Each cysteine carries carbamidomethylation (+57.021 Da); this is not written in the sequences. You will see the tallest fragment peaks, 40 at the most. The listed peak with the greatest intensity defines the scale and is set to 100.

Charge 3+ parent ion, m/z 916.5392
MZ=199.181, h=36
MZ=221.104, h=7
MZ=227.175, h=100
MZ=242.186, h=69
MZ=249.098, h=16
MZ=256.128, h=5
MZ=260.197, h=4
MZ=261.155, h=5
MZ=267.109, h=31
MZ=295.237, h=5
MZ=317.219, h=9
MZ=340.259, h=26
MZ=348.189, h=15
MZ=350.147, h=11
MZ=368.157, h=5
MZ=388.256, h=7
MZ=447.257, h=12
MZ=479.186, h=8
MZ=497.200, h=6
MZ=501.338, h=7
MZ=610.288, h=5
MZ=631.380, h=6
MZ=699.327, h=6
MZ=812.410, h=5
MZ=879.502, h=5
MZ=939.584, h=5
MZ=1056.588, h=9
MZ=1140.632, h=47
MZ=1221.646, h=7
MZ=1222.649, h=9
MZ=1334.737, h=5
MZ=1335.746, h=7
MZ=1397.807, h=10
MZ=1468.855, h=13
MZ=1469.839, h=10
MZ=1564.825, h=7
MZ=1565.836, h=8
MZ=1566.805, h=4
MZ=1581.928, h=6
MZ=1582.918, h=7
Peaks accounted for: 260.197 y2 +IK | 317.219 y3 +G | 388.256 y4 +A | 501.338 y5 +L | 939.584 y9 | 1397.807 y14 | 1468.855 y15 +A | 1581.928 y16 +I | 1056.588 y22^2+ | 1140.632 y24^2+ +PA | 227.175 b2 +IL | 340.259 b3 +L | 242.186 y2-18 | 631.380 b13-18^2+ | 199.181 a2 | 256.128 int. PAS | 1582.918 y16 isotope
Match: ILLKPASEGTGVIAGGSTRPIVELAGIK [90%]
Elemental formula: C123H215N33O37; Monoisotopic mass: 2746.5957 Da; Matched intensity: 65%; From protein: Small ribosomal subunit protein uS5 (rpsE, P66572); Position in protein: 92-119; Organism: Helicobacter pylori; Observed mass: 2746.596 Da
Probably co-isolated: EHTEINDLTFAIVSNK [z=2] - 261.155 y2 | 267.109 b2 | 348.189 y3 | 368.157 b3 | 447.257 y4 | 497.200 b4 | 1221.646 y11 | 1334.737 y12 | 1564.825 y14

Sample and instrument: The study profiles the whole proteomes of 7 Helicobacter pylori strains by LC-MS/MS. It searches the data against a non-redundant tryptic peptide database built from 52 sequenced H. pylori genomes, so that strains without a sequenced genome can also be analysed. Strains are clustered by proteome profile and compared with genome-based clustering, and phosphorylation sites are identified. Experimental condition: organism: Helicobacter pylori. Protease used: trypsin.